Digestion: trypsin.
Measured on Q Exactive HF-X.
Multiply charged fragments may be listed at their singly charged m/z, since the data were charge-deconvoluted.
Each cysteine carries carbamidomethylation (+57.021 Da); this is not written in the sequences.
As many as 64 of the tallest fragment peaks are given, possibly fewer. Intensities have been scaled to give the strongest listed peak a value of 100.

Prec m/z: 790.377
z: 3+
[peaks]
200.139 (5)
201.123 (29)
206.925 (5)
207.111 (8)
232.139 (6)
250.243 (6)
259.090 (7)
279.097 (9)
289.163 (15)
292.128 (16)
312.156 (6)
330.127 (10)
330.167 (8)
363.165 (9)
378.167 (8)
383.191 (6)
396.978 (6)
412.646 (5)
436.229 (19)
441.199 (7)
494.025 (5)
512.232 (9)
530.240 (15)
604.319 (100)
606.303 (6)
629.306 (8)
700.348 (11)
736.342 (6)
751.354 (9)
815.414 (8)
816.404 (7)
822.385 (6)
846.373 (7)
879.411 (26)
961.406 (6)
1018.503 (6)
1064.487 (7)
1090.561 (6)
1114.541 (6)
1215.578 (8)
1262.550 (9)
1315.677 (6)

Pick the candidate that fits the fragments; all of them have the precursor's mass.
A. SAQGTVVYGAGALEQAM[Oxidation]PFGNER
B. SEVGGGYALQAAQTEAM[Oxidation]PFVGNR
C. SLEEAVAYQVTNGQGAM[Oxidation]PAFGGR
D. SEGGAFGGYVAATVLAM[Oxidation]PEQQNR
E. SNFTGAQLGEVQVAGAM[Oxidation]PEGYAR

C, that is, SLEEAVAYQVTNGQGAM[Oxidation]PAFGGR. Matched ions (b and y): 0 for A, 1 for B, 13 for C, 1 for D and 0 for E.

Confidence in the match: 99%
Fragment ions: b_2 = 201.123, y_2 = 232.139, int. EE = 259.090, y_3 = 289.163, int. YQ = 292.128, b_3-H2O = 312.156, int. EEA = 330.127, b_3 = 330.167, int. AYQ = 363.165, y_4 = 436.229, b_4-H2O = 441.199, b_5-H2O = 512.232, b_5 = 530.240, y_6 = 604.319, b_6 = 629.306, b_7 = 700.348, y_7 = 751.354, y_9-CH4SO = 815.414, y_8 = 822.385, y_9 = 879.411, y_11 = 1064.487, y_12-CH4SO = 1114.541, y_13-CH4SO = 1215.578, y_13-NH3 = 1262.550